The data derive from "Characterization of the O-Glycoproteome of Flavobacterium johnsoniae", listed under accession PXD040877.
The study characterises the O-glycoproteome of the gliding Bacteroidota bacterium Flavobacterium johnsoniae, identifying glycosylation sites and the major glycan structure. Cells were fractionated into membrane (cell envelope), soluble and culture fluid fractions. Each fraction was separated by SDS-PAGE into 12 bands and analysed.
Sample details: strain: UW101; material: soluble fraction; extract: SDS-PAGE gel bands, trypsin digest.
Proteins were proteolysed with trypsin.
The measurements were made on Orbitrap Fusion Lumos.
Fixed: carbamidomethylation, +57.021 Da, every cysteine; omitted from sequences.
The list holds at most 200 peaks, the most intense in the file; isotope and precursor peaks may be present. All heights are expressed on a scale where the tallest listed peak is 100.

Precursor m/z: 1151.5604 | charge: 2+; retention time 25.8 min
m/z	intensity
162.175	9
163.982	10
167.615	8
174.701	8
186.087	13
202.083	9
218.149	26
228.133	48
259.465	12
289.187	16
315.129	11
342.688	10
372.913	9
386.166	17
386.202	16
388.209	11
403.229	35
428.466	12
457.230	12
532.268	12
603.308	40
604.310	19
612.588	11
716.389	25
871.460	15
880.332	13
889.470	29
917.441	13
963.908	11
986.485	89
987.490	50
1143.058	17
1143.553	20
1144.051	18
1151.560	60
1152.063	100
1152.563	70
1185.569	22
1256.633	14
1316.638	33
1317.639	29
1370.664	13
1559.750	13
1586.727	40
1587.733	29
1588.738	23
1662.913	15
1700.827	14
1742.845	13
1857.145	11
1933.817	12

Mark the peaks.
1152.063 = precursor++ isotope, 986.485 = b9+, 1152.563 = precursor++ 2nd isotope, 1151.560 = precursor++, 987.490 = b9+ isotope, 228.133 = b2+, 1586.727 = b15+, 603.308 = y6+, 403.229 = y4+, 1316.638 = y13+, 1587.733 = b15+ isotope, 1317.639 = y13+ isotope, 218.149 = y2+, 716.389 = y7+, 1588.738 = b15+ 2nd isotope, 1185.569 = b11+, 1143.553 = precursor-NH3++ isotope, 604.310 = y6+ isotope, 1144.051 = precursor-NH3++ 2nd isotope, 1143.058 = precursor-NH3++, 386.166 = internal-N[Deamidated]AQA, 386.202 = y4-NH3+, 289.187 = y3+, 871.460 = b8+, 1256.633 = b12+, 1370.664 = b13+, 186.087 = internal-AN, 532.268 = y5+, 315.129 = internal-N[Deamidated]AQ, 202.083 = internal-NS

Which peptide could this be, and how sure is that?
VQLESASRN[Deamidated]AQANSEIAENAAK (prob. 0.98)

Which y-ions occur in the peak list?
y2, y3, y4, y5, y6, y7 and y13.

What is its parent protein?
GldL (gldL, A5FIS9), residues 164 to 185.

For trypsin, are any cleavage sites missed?
Yes: after R8 (1 in all).

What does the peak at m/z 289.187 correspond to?
What appears at m/z 289.187 is y3+, namely the last 3 residues (AAK), charge 1+.